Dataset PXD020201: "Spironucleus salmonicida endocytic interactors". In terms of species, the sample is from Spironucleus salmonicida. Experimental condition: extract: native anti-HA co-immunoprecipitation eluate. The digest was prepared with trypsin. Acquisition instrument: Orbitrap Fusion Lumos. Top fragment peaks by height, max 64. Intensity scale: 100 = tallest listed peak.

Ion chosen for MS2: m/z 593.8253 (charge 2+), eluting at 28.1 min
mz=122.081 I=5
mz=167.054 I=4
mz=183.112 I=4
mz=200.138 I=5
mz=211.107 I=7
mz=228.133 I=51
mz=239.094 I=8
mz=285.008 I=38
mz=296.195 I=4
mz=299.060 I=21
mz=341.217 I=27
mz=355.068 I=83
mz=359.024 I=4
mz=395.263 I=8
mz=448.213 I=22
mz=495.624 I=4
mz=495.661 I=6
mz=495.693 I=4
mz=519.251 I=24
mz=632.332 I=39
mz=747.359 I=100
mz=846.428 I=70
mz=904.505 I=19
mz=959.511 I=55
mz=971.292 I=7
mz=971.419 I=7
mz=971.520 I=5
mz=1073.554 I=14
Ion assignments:
448.213,y4
519.251,y5 +A
632.332,y6 +L
747.359,y7 +D
846.428,y8 +V
959.511,y9 +L
1073.554,y10 +N
228.133,b2 +LN
341.217,b3 +L
211.107,b2-NH3
200.138,a2
Sequence: LNLVDLAGSER
Estimated confidence: 99%
Mods: none
Mass error: +0.6 ppm
Explained intensity: 64%
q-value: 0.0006
Neutral mass: 1185.636 Da
Residues whose order the peaks leave open: G8-R11